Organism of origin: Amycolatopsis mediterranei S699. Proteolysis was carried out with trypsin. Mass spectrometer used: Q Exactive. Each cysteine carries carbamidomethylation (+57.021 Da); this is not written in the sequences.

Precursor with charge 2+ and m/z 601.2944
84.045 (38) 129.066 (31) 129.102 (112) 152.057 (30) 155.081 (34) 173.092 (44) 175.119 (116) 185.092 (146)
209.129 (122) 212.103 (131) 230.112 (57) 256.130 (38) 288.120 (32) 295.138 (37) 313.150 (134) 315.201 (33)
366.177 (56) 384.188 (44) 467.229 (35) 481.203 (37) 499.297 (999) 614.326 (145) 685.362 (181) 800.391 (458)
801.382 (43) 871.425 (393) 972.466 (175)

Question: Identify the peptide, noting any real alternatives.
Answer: AGTTADADPQVR
Reliability: 99%

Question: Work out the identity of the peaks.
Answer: 84.05 = imm Q-NH3 | 129.07 = b2 | 155.08 = internal-TA-H2O | 173.09 = internal-TA | 175.12 = y1 | 212.10 = b3-H2O | 230.11 = b3 | 288.12 = internal-TAD | 313.15 = b4-H2O | 384.19 = b5-H2O | 499.30 = y4 | 614.33 = y5 | 685.36 = y6 | 800.39 = y7 | 871.43 = y8 | 972.47 = y9

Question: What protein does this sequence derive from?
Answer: Citramalate synthase (RAM_08620, A0A9R0U727), residues 92 to 103.